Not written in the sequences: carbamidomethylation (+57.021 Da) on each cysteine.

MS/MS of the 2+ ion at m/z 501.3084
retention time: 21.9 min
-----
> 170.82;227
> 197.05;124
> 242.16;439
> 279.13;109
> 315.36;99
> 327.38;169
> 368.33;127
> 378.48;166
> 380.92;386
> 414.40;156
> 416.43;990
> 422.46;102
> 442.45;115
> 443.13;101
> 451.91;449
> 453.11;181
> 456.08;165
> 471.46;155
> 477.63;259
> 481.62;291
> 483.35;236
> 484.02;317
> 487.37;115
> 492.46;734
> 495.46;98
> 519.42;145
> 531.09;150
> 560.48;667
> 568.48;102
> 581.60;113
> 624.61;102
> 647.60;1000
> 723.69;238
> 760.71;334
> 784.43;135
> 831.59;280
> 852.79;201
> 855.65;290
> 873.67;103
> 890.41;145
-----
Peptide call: VAALSGSLRK, probability 99%
Modified residues: none; Calculated mass: 1000.6029 Da; Mass error: -0.7 ppm; Bond coverage: 7 of 9; Precursor neutral mass: 1000.602 Da; Stretches of unproven order: G6-S7, L8-R9
Ion assignments: b3 = 242.16, a4 = 327.38, y7^2 = 380.92, y3 = 416.43, b5 = 442.45, y9^2 = 451.91, p-18^2 = 492.46, y5 = 560.48, b7-18 = 568.48, y6 = 647.60, y7 = 760.71, y8 = 831.59, b9 = 855.65

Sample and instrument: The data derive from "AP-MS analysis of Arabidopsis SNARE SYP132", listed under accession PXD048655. Biological source: Arabidopsis thaliana. Sample details: material: plasma membrane fraction, GFP-trap co-immunoprecipitate. The sample was digested using trypsin. Spectra were acquired by CID fragmentation; the instrument was LTQ Orbitrap Elite. Fragment masses are of low resolution, good to about 0.5 m/z.